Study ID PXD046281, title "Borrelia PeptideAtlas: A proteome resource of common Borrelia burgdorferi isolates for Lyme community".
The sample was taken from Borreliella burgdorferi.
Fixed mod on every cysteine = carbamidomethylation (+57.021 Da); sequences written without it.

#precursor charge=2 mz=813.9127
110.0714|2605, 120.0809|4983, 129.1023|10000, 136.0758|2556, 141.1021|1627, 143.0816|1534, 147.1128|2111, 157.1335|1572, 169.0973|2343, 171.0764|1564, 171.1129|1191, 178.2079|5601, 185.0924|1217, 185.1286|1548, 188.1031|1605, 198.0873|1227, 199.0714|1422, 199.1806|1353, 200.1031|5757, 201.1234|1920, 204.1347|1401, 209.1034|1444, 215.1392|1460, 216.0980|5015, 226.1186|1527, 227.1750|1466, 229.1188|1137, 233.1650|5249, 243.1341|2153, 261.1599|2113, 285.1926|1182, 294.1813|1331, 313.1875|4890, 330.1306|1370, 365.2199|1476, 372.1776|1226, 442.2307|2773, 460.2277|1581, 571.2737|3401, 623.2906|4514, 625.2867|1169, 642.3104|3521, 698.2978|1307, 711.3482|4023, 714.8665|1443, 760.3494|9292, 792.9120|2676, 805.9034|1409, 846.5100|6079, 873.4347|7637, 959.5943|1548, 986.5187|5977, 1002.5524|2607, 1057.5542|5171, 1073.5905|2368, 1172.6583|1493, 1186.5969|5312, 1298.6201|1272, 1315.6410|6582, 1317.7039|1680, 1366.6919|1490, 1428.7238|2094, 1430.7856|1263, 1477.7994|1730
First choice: [Acetyl]-GVLEEALLHYNNGR [99%]
PTMs: acetylation on the N-terminus
Formula: C71H111N21O23
Explained intensity: 34%
Annotation:
110.0714: Imm-H
136.0758: Imm-Y
171.1129: a2
294.1813: b3-H2O
330.1306: int(EEA)
372.1776: int(LEE)
460.2277: y4
623.2906: y5
714.8665: y12 2+
760.3494: y6
873.4347: y7
986.5187: y8
1057.5542: y9
1186.5969: y10
1298.6201: y11-NH3
1315.6410: y11
1428.7238: y12